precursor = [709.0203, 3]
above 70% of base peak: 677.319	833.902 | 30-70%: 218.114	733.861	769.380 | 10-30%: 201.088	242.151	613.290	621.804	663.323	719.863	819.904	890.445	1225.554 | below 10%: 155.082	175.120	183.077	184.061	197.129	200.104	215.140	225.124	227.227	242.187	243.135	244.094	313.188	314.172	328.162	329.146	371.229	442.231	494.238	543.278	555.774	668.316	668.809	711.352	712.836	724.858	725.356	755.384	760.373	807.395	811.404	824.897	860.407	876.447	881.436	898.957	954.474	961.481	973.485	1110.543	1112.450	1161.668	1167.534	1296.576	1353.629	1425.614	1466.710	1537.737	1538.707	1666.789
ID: KLEGDSTELHDQIAELQAQ (0.99)
PTMs: none | Calculated monoisotopic mass: 2124.0335 Da | Backbone bonds with an ion: 13 of 18 | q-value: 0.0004 | Termini: one end was not made by the enzyme | Stretches of unproven order: K1-L2, G4-D5, S6-E8, A18-Q19
Annotated peaks:
| m/z | ion |
|---|---|
| 218.114 | y_2 +AQ |
| 242.187 | b_2 +KL |
| 371.229 | b_3 +E |
| 543.278 | b_5 +GD |
| 860.407 | b_8 +STE |
| 973.485 | b_9 +L |
| 1110.543 | b_10 +H |
| 555.774 | b_10^2+ |
| 613.290 | b_11^2+ +D |
| 1353.629 | b_12 +Q |
| 677.319 | b_12^2+ |
| 1466.710 | b_13 +I |
| 733.861 | b_13^2+ |
| 769.380 | b_14^2+ +A |
| 1666.789 | b_15 +E |
| 833.902 | b_15^2+ |
| 890.445 | b_16^2+ +L |
| 954.474 | b_17^2+ +Q |
| 200.104 | y_2-H2O |
| 201.088 | y_2-NH3 |
| 328.162 | y_3-H2O |
| 329.146 | y_3-NH3 |
| 442.231 | y_4-NH3 |
| 668.316 | b_12-H2O^2+ |
| 668.809 | b_12-NH3^2+ |
| 724.858 | b_13-H2O^2+ |
| 760.373 | b_14-H2O^2+ |
| 824.897 | b_15-H2O^2+ |
| 881.436 | b_16-H2O^2+ |
| 215.140 | internal LE-CO |
| 225.124 | internal LE-H2O |
| 242.151 | internal QI |
| 243.135 | internal LE |
| 244.094 | internal DQ |
| 313.188 | internal QIA |
| 314.172 | internal IAE |
| 494.238 | internal LHDQ |
| 725.356 | b_13-H2O^2+ isotope |

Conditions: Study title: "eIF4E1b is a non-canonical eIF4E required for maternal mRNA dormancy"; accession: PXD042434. Species: Danio rerio. Proteins were proteolysed with trypsin. Fragmentation by HCD.